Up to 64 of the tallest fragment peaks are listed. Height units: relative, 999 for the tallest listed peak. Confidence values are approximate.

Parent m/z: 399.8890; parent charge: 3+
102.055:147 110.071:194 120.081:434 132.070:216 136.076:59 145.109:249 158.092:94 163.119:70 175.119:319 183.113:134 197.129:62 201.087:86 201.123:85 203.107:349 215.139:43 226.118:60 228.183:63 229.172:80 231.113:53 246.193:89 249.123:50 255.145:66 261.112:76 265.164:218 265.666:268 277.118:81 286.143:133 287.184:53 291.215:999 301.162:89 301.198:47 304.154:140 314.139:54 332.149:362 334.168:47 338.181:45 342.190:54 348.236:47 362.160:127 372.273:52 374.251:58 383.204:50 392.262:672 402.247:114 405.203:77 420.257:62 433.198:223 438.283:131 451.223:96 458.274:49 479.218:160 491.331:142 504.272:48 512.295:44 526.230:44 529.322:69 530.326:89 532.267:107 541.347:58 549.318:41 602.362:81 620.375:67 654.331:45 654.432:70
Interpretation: (itraq4)-GC(cam)AVVEFK(itraq4)
Reliability: 98%
Explained intensity: 31%; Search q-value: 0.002; Protein match: Heterogeneous nuclear ribonucleoprotein M (Hnrnpm, Q9D0E1); Order taken from the database: G1-C2, V5-E6
Peak labels: y1 at 291.215, y2 at 438.283, b2 at 362.160, b3 at 433.198, b4 at 532.267, y3-H2O at 549.318, a2 at 334.168, a3 at 405.203, a4 at 504.272, immonium E at 102.055, immonium F at 120.081, whole tag at 145.109

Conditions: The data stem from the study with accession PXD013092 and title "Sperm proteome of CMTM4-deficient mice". The sample derives from Mus musculus. Recorded for this sample: material: sperm; itraq mix: Cmtm4 knockout and wild type. Enzyme: trypsin. Instrument used: Q Exactive.